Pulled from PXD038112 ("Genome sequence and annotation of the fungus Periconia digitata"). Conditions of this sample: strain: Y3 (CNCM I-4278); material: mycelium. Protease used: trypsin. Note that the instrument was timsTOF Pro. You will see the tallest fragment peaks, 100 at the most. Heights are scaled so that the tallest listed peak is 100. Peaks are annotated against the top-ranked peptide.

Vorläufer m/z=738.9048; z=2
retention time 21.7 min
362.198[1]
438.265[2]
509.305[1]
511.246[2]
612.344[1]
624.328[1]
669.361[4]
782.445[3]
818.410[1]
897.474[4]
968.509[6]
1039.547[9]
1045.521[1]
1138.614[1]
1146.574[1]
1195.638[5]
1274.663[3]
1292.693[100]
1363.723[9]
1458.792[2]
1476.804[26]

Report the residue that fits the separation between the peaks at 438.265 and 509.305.
The interval measures 71.040 and matches alanine (A), residue mass 71.037.

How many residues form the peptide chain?
The peptide has 15 residues.

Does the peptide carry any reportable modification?
The answer is no.

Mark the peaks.
362.198 y3 +NTK, 612.344 y5 +HI, 669.361 y6 +G, 782.445 y7 +I, 897.474 y8 +D, 968.509 y9 +A, 1039.547 y10 +A, 1138.614 y11 +V, 1195.638 y12 +G, 1292.693 y13 +P, 1363.723 y14 +A, 438.265 b5, 509.305 b6 +A, 1274.663 y13-H2O, 1476.804 prec, 511.246 internal PGVAAD

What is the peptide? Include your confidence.
LAPGVAADIGHINTK
P(correct): 0.99

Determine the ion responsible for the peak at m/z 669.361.
m/z 669.361 is due to y6, that is, the last 6 residues (GHINTK), charge 1+.

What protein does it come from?
Malate dehydrogenase (PDIGIT_LOCUS4248, A0A9W4UA77), residues 59 to 73.

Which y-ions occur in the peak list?
y3, y5, y6, y7, y8, y9, y10, y11, y12, y13 and y14.